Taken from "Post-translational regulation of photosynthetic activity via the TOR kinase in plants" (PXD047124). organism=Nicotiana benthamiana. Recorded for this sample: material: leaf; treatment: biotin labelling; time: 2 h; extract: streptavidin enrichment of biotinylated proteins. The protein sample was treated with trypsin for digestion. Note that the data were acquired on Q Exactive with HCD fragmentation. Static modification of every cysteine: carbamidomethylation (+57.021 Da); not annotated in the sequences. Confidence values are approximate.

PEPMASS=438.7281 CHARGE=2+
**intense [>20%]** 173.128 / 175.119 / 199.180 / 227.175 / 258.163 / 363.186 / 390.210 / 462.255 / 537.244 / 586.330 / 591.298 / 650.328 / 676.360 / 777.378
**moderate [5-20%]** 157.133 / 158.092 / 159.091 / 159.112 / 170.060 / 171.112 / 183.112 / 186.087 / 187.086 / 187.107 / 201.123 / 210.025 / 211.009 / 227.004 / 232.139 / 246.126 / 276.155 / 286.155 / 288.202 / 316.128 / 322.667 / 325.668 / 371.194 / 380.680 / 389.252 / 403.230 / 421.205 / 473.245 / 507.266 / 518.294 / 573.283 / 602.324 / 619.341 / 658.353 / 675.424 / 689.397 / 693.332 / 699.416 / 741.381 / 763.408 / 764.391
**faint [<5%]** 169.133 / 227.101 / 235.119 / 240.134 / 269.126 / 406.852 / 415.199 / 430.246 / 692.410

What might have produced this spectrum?
VWEVSEK
Conf.: 98%
Next best: -

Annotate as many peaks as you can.
591.298 -> y(5); 777.378 -> y(6); 363.186 -> y(3); 258.163 -> a(2); 462.255 -> y(4); 159.091 -> immonium W; 573.283 -> y(5)-H2O; 380.680 -> y(6)-NH3++; 286.155 -> b(2); 276.155 -> y(2); 415.199 -> b(3)

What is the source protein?
NADPH-protochlorophyllide oxidoreductase (LOC104240442, A0A1U7XVF8, Nicotiana sylvestris), residues 387 to 393; number of other genes with the same peptide: 2.